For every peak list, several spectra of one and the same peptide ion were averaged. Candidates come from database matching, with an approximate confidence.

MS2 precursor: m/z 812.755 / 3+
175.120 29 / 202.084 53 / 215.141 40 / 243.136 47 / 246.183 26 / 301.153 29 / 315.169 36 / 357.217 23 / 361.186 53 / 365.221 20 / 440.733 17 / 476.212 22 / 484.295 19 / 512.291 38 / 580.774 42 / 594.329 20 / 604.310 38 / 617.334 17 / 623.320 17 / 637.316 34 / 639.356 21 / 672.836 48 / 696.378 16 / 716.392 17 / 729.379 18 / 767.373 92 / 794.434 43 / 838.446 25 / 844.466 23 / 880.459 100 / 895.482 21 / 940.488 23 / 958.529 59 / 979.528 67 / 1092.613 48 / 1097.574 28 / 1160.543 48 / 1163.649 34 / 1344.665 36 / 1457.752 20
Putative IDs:
#1 LEYDPNRSANIALVLYKDGER: 99%
Chemical formula: C107H170N30O35 | Calculated mass: 2435.2445 Da | Backbone bonds with an ion: 12 of 20
Peak assignments: y1 (175.120), y3 (361.186), y4 (476.212), y5 (604.310), y6 (767.373), y7 (880.459), y7++ (440.733), y8 (979.528), y9 (1092.613), y10 (1163.649), y17++ (958.529), y19++ (1097.574), b2 (243.136), b10 (1160.543), b10++ (580.774), b11++ (637.316), b12 (1344.665), b12++ (672.836), b13 (1457.752), b13++ (729.379), y15-NH3++ (844.466), a2 (215.141), internal KDG (301.153)

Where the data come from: Sample source (organism): Escherichia coli. Fragmentation mode: HCD.